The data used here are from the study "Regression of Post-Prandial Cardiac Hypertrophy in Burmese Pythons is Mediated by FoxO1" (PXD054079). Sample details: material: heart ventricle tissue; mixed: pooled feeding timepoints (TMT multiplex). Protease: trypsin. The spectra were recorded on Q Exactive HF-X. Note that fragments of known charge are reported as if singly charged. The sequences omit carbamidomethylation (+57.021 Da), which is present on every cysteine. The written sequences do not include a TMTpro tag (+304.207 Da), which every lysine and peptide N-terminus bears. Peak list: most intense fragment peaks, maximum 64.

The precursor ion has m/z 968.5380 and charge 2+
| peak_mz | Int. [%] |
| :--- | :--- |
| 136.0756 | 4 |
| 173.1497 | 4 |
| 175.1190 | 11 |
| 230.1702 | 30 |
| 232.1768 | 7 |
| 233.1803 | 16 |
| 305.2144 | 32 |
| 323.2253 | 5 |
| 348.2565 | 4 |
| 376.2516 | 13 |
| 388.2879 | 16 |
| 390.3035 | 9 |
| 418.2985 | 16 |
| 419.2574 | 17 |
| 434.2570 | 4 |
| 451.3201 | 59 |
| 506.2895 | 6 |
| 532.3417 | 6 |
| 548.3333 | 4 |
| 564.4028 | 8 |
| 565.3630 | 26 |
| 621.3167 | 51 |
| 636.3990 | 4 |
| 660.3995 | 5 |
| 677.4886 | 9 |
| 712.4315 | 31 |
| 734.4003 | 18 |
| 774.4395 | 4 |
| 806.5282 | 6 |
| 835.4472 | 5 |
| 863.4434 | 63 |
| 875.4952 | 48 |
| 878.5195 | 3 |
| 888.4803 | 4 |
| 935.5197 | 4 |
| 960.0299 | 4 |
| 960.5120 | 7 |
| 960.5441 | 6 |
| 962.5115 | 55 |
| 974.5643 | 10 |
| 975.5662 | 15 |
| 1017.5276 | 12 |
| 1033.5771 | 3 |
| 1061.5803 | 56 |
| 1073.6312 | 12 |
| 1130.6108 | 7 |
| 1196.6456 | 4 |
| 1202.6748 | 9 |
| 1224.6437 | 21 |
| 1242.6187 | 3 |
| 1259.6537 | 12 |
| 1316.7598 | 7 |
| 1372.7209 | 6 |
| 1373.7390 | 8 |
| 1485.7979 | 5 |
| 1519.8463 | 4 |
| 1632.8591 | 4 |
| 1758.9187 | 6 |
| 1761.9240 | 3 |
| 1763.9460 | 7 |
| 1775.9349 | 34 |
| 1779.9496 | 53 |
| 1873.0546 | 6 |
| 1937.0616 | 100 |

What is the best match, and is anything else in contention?
NSDIEVVYFNK
Est. probability: 0.99

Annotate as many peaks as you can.
863.44 is b(5), 451.32 is y(1), 1061.58 is b(7), 962.51 is b(6), 621.32 is b(3), 875.50 is y(4), 305.21 is tag ion, 712.43 is y(3), 565.36 is y(2), 1224.64 is b(8), 734.40 is b(4), 419.26 is b(1), 1073.63 is y(6), 974.56 is y(5), 1202.67 is y(7), 506.29 is b(2), 835.45 is a(5), 136.08 is immonium Y, 960.03 is precursor-NH3^2, 548.33 is y(2)-NH3, 1196.65 is a(8)

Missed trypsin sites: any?
Zero.

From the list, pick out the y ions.
y1, y2, y3, y4, y5, y6 and y7.

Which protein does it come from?
Sidoreflexin (SFXN3, A0A9F5IBW7), residues 310 to 320.